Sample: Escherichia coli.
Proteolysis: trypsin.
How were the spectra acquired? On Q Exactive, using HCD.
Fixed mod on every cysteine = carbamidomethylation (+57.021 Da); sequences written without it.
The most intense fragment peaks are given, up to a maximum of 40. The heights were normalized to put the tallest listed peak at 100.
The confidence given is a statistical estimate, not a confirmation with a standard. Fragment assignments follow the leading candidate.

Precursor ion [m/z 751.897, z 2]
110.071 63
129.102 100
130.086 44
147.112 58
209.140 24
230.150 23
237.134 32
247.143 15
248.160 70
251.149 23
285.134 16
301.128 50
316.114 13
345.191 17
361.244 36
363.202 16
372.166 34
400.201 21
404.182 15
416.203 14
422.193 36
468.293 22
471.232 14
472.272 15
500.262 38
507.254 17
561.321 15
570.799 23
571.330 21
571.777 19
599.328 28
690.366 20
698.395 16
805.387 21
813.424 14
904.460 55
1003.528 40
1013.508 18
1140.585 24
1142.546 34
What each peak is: y1+ (147.112), y2+ (248.160), y3+ (361.244), y5+ (561.321), y6+ (690.366), y7+ (805.387), y8+ (904.460), y9+ (1003.528), y10+ (1140.585), y10++ (570.799), b3+ (363.202), b4+ (500.262), b5+ (599.328), b6+ (698.395), b7+ (813.424), b9+ (1013.508), b9++ (507.254), b10+ (1142.546), b10++ (571.777), y1-H2O+ (129.102), y1-NH3+ (130.086), y2-H2O+ (230.150), y4-H2O+ (472.272), b3-H2O+ (345.191), a5+ (571.330), internal HV-CO (209.140), internal HV (237.134), internal YH (301.128), internal DEA (316.114), internal AYH (372.166), internal AYHV (471.232), imm H (110.071)
ID: KAYHVVDEAELTK (high)
Monoisotopic mass: 1501.7777 Da; Share of listed intensity explained: 86%; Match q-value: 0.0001; Protein: Uncharacterized tRNA/rRNA methyltransferase YfiF (yfiF, P0AGJ6); Location: 152-164; Organism: Escherichia coli; Precursor neutral mass: 1501.779 Da